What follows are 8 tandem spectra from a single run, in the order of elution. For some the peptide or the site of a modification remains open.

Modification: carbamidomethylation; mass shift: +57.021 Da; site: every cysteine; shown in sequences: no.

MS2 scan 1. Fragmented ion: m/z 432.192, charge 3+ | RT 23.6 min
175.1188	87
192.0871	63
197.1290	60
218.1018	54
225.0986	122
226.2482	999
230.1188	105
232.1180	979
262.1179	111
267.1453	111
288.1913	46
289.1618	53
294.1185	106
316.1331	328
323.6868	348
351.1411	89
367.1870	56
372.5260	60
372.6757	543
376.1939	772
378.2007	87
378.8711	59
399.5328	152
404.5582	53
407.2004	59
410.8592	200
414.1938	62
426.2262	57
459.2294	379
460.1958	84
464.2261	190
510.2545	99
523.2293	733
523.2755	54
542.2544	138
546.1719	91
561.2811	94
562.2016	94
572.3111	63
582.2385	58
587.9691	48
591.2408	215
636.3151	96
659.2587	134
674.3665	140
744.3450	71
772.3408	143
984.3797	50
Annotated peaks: 175.1188 [y1], 230.1188 [y4-CH4SO++], 262.1179 [y4++], 289.1618 [y2], 367.1870 [y6++], 376.1939 [y3], 399.5328 [p-H3PO4+++], 407.2004 [b4-H3PO4], 410.8592 [p-CH4SO+++], 459.2294 [y4-CH4SO], 460.1958 [b8++], 464.2261 [b5-H3PO4], 523.2293 [y4], 542.2544 [y10-H3PO4++], 561.2811 [b6-H3PO4], 562.2016 [b5], 572.3111 [y5-CH4SO], 582.2385 [y10-H2O++], 591.2408 [y10++], 636.3151 [y5], 659.2587 [b6], 674.3665 [b7-H3PO4], 744.3450 [a7], 772.3408 [b7]
Interpretation: ISHS(ph)GPLM(ox)SNR (low, 60%); alternatively IS(ph)HSGPLM(ox)SNR (very low, 35%)
Too few site-determining ions to place the modification firmly.

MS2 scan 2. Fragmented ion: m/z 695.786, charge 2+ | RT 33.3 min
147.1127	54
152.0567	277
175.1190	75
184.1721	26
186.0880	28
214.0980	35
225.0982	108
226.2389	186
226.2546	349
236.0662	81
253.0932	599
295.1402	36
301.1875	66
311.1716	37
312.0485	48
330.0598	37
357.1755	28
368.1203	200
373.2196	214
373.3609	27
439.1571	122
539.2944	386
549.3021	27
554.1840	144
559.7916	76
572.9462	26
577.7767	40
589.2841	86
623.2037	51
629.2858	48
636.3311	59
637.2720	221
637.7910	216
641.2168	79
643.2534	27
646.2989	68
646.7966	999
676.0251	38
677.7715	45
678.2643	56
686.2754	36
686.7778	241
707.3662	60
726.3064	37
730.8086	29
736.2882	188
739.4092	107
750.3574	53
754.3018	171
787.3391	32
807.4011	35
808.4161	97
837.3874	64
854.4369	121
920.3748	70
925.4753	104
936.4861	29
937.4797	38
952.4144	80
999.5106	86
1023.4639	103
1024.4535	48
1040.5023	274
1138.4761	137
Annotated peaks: 175.1190 [y1], 225.0982 [a2], 253.0932 [b2], 368.1203 [b3], 373.2196 [y3], 439.1571 [b4], 539.2944 [y5-H3PO4], 554.1840 [b5], 589.2841 [y11-H3PO4++], 623.2037 [b6-H2O], 637.2720 [y5], 641.2168 [b6], 646.7966 [p-H3PO4++], 686.7778 [p-H2O++], 726.3064 [a7], 736.2882 [b7-H2O], 739.4092 [y7-H3PO4], 750.3574 [y6], 754.3018 [b7], 837.3874 [y7], 854.4369 [y8-H3PO4], 920.3748 [b9-H3PO4], 925.4753 [y9-H3PO4], 952.4144 [y8], 1040.5023 [y10-H3PO4], 1138.4761 [y10]
Interpretation: DHDADSLPS(ph)PTR (very high, 99%)
PTMs: phosphorylation on S9
Formula: C53H84N17O25P
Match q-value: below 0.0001

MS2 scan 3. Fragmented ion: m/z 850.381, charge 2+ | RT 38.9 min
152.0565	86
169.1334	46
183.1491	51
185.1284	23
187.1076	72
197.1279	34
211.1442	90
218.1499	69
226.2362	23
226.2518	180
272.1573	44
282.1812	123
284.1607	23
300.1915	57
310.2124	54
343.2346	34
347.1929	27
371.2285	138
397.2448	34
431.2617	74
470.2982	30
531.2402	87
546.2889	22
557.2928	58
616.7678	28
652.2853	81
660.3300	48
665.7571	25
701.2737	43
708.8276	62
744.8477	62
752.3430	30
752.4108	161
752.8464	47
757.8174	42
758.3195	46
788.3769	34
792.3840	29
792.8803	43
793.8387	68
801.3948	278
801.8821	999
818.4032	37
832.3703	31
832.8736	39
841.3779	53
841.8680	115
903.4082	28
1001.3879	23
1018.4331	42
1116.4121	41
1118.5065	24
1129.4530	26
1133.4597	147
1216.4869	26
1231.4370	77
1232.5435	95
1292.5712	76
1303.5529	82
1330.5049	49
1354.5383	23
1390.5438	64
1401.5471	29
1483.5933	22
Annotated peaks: 187.1076 [b2], 218.1499 [y2], 282.1812 [b3-H2O], 300.1915 [b3], 343.2346 [a4], 347.1929 [y3], 371.2285 [b4], 470.2982 [b5], 841.8680 [p-NH3++]
Interpretation: VSLAVDDDEKS(ph)NEAK (high, 90%)
PTMs: phosphorylation on S11
Formula: C66H111N18O32P
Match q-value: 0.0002

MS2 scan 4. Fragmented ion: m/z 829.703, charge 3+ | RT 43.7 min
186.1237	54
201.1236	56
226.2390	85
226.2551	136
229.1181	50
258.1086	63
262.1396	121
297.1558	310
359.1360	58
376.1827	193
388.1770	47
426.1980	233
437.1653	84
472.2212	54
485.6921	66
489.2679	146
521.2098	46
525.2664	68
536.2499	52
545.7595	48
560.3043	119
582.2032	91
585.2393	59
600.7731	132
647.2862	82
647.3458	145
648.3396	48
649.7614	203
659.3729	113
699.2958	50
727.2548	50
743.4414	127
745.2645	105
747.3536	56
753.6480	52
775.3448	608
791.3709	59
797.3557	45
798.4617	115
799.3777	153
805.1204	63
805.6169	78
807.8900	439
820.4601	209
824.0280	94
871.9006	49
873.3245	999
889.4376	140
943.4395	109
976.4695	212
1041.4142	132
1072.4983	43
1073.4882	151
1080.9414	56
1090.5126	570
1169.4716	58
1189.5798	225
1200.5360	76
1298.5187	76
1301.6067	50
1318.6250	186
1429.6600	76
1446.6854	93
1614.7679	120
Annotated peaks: 201.1236 [internal-EV-CO], 229.1181 [internal-EV], 258.1086 [internal-QE], 262.1396 [y2], 297.1558 [internal-QPA], 376.1827 [y3], 388.1770 [b7-H3PO4++], 426.1980 [internal-PAQE], 437.1653 [b7++], 472.2212 [b9-H3PO4++], 485.6921 [b8++], 489.2679 [y4], 521.2098 [b9++], 525.2664 [internal-PAQEV], 536.2499 [b10-H3PO4++], 545.7595 [y10++], 560.3043 [y5], 582.2032 [b5], 585.2393 [b10++], 600.7731 [b11-H3PO4++], 647.2862 [b6-H3PO4], 649.7614 [b11++], 699.2958 [b12++], 727.2548 [b6-H2O], 745.2645 [b6], 775.3448 [b7-H3PO4], 799.3777 [y15-NH3++], 807.8900 [y15++], 824.0280 [p-NH3+++], 871.9006 [b16-H3PO4++], 873.3245 [b7], 889.4376 [y8], 943.4395 [b9-H3PO4], 976.4695 [y9], 1041.4142 [b9], 1072.4983 [y10-H2O], 1073.4882 [y10-NH3], 1090.5126 [y10], 1169.4716 [b10], 1189.5798 [y11], 1200.5360 [b11-H3PO4], 1298.5187 [b11], 1301.6067 [y12-NH3], 1318.6250 [y12], 1429.6600 [y13-NH3], 1446.6854 [y13], 1614.7679 [y15]
Interpretation: S(ph)RGNSYQPAQEVNSNQSALNDK (high, 95%)
PTMs: phosphorylation on S1
Formula: C97H156N33O42P

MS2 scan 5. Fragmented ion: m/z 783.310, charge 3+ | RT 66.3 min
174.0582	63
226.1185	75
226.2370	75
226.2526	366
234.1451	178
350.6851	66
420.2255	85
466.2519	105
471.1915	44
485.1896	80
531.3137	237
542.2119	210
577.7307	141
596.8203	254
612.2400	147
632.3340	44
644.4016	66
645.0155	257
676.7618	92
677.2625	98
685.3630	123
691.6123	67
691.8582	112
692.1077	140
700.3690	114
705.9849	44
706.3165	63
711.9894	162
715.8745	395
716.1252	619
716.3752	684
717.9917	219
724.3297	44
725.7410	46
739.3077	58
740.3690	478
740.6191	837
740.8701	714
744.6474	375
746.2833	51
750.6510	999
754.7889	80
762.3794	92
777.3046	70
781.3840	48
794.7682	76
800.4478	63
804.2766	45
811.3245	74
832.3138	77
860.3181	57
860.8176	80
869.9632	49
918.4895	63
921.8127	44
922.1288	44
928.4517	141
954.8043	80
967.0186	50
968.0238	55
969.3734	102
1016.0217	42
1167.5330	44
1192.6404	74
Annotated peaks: 174.0582 [b1], 234.1451 [y2], 485.1896 [b7++], 531.3137 [y5], 542.2119 [b8++], 577.7307 [b9++], 612.2400 [b10-H3PO4++], 644.4016 [y6], 676.7618 [b11-H3PO4++], 677.2625 [b11-H3PO4++ M+1], 750.6510 [p-H3PO4+++], 777.3046 [p-H2O+++], 800.4478 [y8-H3PO4], 832.3138 [b6], 860.3181 [b14-H3PO4++], 860.8176 [b14-H3PO4++ M+1], 969.3734 [b7], 1167.5330 [y11-H3PO4]
Interpretation: (ac)-MEEERDHNAS(ph)ES(ph)SLPSLSK (low, 55%); alternatively (ac)-MEEERDHNAS(ph)ESS(ph)LPSLSK (low, 40%)
Too few site-determining ions to place the modification firmly.

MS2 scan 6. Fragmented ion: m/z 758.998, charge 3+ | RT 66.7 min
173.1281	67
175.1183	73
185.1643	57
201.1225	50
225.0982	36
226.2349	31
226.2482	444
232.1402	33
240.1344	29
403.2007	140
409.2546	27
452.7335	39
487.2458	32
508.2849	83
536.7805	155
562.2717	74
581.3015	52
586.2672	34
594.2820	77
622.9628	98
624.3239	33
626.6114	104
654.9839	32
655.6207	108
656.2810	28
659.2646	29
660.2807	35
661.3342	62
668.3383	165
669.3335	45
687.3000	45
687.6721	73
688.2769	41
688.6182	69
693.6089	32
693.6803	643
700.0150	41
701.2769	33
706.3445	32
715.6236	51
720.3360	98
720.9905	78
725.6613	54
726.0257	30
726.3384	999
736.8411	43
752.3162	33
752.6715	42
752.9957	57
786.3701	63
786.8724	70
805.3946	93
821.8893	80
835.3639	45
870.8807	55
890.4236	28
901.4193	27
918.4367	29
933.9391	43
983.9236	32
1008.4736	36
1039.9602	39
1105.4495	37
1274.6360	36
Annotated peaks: 173.1281 [internal-LS-CO], 175.1183 [y1], 185.1643 [a2], 201.1225 [internal-LS], 225.0982 [internal-SH], 403.2007 [y7++], 452.7335 [y8++], 487.2458 [y9-H3PO4++], 508.2849 [b5], 536.7805 [y10-H3PO4++], 581.3015 [y5], 659.2646 [y17+++], 668.3383 [y6], 688.2769 [y18+++], 726.3384 [p-H3PO4+++], 752.9957 [p-H2O+++], 805.3946 [y7], 835.3639 [y15-H3PO4++], 870.8807 [y16-H3PO4++], 1105.4495 [b10]
Interpretation: VLSHAVS(ph)ESDVS(ph)VHSTFASR (low, 60%); alternatively VLSHAVSES(ph)DVS(ph)VHSTFASR (very low, 35%)
Too few site-determining ions to place the modification firmly.

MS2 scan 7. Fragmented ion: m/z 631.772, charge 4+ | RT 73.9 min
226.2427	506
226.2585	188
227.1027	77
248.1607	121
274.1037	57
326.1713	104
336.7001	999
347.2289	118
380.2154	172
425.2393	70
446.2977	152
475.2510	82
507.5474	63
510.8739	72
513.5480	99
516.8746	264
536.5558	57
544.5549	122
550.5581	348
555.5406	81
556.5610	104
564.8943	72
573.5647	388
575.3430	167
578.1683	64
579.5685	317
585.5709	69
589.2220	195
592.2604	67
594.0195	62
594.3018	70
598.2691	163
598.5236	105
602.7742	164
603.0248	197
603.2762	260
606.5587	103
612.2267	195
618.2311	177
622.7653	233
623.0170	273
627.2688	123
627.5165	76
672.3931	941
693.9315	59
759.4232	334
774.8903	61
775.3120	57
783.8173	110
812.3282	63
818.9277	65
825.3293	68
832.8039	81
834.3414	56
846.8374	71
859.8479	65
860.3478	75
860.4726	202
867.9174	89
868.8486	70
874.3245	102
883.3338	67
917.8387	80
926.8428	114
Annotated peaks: 227.1027 [internal-PE], 248.1607 [y2], 326.1713 [internal-PEV], 336.7001 [y6++], 347.2289 [y3], 380.2154 [y7++], 425.2393 [internal-PEVV], 446.2977 [y4], 555.5406 [b13+++], 575.3430 [y5], 589.2220 [b14+++], 618.2311 [b15+++], 627.2688 [p-H2O++++], 627.5165 [p-NH3++++], 672.3931 [y6], 759.4232 [y7], 783.8173 [b13-H3PO4++], 832.8039 [b13++], 834.3414 [b14-H3PO4++], 860.4726 [y8], 874.3245 [b14-H2O++], 883.3338 [b14++], 917.8387 [b15-H2O++], 926.8428 [b15++]
Interpretation: SS(ph)DDERDEKELS(ph)LTSPEVVTK (low, 40%); alternatively S(ph)S(ph)DDERDEKELSLTSPEVVTK (very low, 30%); alternatively S(ph)SDDERDEKELS(ph)LTSPEVVTK (very low, 20%)
Too few site-determining ions to place the modification firmly.
Organism: Arabidopsis thaliana

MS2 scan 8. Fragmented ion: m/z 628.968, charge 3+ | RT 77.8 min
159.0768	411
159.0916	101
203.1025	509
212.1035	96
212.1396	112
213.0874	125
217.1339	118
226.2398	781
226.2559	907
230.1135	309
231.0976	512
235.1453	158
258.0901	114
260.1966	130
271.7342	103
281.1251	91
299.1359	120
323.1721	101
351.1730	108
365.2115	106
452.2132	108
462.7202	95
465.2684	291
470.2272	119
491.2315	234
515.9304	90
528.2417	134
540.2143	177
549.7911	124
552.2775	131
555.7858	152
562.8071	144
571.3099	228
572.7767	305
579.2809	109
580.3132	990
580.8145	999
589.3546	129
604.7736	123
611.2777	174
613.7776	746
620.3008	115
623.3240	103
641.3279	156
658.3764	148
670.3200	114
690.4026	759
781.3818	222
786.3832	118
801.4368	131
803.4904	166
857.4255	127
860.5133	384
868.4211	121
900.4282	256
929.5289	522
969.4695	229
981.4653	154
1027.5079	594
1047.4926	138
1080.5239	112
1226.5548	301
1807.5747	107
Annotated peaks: 159.0768 [b2], 212.1035 [b3-H2O], 230.1135 [b3], 299.1359 [b4-H2O], 528.2417 [b7-H2O], 604.7736 [y11-H2O++], 611.2777 [y5], 613.7776 [y11++], 641.3279 [b8-H2O], 670.3200 [y12++], 781.3818 [y7], 868.4211 [y8], 969.4695 [y9], 1226.5548 [y11]
Interpretation: SAASAASLPCTSGIISS(ph)PK (moderate, 80%); alternatively SAASAASLPCTSGIIS(ph)SPK (very low, 10%)
Too few site-determining ions to place the modification firmly.

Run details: The sample was sourced from Arabidopsis thaliana. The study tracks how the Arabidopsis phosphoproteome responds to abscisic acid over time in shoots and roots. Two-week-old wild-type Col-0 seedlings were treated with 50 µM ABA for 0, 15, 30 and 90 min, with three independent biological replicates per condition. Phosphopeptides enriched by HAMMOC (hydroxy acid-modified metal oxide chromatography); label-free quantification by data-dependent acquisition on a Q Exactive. Conditions of this sample: strain: Col-0; genotype: wild type; material: root; treatment: abscisic acid (ABA); dose: 50 µM; time: 0 min; extract: phosphopeptide enrichment (HAMMOC). Protein cleavage by trypsin. Run on Q Exactive, fragmented with HCD.